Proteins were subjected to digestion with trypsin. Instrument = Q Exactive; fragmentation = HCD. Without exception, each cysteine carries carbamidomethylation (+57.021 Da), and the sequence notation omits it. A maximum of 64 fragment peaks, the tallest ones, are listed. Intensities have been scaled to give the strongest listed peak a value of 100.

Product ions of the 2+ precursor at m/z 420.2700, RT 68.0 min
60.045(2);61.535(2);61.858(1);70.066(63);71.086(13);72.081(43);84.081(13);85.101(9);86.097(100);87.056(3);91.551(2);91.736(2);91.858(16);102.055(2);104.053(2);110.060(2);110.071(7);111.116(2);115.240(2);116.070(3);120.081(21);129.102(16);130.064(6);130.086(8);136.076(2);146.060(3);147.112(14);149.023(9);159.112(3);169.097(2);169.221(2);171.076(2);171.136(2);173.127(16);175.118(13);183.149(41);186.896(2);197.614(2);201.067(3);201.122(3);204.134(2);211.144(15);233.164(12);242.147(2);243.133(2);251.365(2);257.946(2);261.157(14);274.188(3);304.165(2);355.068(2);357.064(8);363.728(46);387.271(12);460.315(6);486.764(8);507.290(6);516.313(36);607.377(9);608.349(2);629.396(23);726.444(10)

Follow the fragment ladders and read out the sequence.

Precursor at m/z 420.2700 and 2+, hence neutral mass 838.525 Da.

Take water plus a proton (19.018) as the start and read the y series from the C-terminus:
y1 175.118: +156.100 = R
y2 274.188: +99.070 = V
y3 387.271: +113.083 = L/I
y4 516.313: +129.042 = E
y5 629.396: +113.083 = L/I
y6 726.444: +97.048 = P
The gap from the last y ion to the whole peptide (MH+) is 113.09, which corresponds to L/I

matched_peptide = LPIELVR; calculated_mass = 838.528 Da. Caveat: nothing in these steps tells L from I.

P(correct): 99%
Marked peaks:
  70.066 P immonium
  72.081 V immonium
  86.097 L/I immonium
  102.055 E immonium
  175.118 y1
  183.149 a2
  211.144 b2
  243.133 int IE
  274.188 y2
  363.728 y6^2
  387.271 y3
  516.313 y4
  629.396 y5
  726.444 y6